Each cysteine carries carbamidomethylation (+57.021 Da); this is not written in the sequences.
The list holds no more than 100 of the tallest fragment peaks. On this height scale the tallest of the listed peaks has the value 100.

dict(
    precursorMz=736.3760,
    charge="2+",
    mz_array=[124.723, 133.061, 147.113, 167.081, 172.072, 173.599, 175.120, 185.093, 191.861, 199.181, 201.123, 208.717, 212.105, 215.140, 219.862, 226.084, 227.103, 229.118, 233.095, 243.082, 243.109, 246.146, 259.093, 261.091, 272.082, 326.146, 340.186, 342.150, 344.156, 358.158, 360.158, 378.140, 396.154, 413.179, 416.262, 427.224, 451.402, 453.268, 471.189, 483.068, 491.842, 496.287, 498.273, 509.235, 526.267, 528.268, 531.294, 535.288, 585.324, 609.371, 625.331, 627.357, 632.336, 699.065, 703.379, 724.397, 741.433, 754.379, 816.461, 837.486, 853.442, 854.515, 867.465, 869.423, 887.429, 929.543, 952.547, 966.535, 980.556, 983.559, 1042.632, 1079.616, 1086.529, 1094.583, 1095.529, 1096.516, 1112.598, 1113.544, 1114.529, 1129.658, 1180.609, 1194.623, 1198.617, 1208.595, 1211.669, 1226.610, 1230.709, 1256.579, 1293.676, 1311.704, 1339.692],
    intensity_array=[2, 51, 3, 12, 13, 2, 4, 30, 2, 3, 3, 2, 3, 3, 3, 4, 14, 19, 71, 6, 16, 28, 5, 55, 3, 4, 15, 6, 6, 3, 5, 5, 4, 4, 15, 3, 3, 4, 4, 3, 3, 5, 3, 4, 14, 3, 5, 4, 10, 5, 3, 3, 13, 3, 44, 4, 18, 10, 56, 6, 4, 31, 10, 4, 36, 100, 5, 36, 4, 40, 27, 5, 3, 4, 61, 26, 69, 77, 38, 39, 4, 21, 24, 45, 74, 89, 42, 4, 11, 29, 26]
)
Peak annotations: 133.06 (y1 +N); 246.15 (y2 +I); 585.32 (y5 +PEI); 741.43 (y6 +R); 854.52 (y7 +L); 983.56 (y8 +E); 1112.60 (y9 +E); 1211.67 (y10 +V); 261.09 (b2 +EM); 360.16 (b3 +V); 887.43 (b7); 1113.54 (b9 +PE); 1226.61 (b10 +I); 1339.69 (b11 +I); 229.12 (y2-NH3); 724.40 (y6-NH3); 837.49 (y7-NH3); 966.54 (y8-NH3); 1094.58 (y9-H2O); 1194.62 (y10-NH3); 243.08 (b2-H2O); 342.15 (b3-H2O); 471.19 (b4-H2O); 869.42 (b7-H2O); 1095.53 (b9-H2O); 1096.52 (b9-NH3); 1208.60 (b10-H2O); 233.10 (a2); 1198.62 (a10); 1311.70 (a11); 227.10 (int(PE)); 259.09 (int(EE)); 340.19 (int(PEI)); 496.29 (int(ELRP))
Interpretation: EMVEELRPEIIN (confidence 0.99)
Modifications: none; Elemental formula: C63H106N16O22S; Precursor mass error: -0.9 ppm; Explained intensity: 62%; Cleavages seen: 9 of 11; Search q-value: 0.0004; Protein match: Small ribosomal subunit protein RACK1 (LOC118272196, A0A2H1WAA4); Location: 265-276; Organism: Spodoptera frugiperda; Termini: one end was not made by the enzyme

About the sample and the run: The study covers Spodoptera frugiperda and Trichoplusia ni. Experimental condition: strain: High Five; material: cells; extract: tryptic peptides, high pH reversed-phase prefractionated; method: MaxQuant Andromeda peak list, HCD FTMS. The peptides come from proteins digested with trypsin. Note that fragments of known charge are reported as if singly charged.